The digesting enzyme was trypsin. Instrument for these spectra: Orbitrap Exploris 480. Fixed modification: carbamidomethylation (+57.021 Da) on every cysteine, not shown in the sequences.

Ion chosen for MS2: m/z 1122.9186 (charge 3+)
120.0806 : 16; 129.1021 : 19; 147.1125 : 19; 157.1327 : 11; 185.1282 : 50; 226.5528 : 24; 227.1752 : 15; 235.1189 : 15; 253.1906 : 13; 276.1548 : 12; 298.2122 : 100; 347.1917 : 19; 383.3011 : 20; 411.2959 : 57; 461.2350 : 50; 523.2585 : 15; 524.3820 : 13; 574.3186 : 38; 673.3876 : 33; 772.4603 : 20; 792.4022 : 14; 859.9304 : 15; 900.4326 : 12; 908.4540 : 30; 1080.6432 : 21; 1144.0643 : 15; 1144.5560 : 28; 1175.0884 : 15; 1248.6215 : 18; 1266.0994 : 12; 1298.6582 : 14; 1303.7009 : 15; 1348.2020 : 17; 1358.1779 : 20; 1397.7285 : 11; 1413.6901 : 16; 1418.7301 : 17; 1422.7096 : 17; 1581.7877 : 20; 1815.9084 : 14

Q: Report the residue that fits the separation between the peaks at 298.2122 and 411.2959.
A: Observed difference: 113.0837. Matching residue: leucine or isoleucine (L/I). Residue mass: 113.0841.

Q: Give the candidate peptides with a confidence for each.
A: IALLLQGKNEPTWSPHYDNGNFVVVINAEK
Confidence: almost certain
Alternative assignments: none in contention

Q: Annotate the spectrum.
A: [(298.2122, "b3"), (411.2959, "b4"), (461.2350, "y4"), (185.1282, "b2"), (574.3186, "y5"), (673.3876, "y6"), (908.4540, "y16^2+"), (1144.5560, "y20^2+ isotope"), (1080.6432, "b10"), (383.3011, "a4"), (1358.1779, "y24^2+"), (1581.7877, "y14"), (772.4603, "y7"), (147.1125, "y1"), (347.1917, "y3"), (129.1021, "y1-H2O"), (1248.6215, "b22^2+"), (1418.7301, "y13"), (1413.6901, "y25-NH3^2+"), (120.0806, "imm(F)"), (1175.0884, "b21^2+"), (235.1189, "int PH"), (859.9304, "y15^2+"), (227.1752, "int LL"), (1144.0643, "y20^2+"), (1303.7009, "y12"), (1815.9084, "y16"), (524.3820, "b5"), (276.1548, "y2"), (157.1327, "a2")]

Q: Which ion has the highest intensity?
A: Ion b3 is the peak at m/z 298.2122: the first 3 residues (IAL), charge 1+.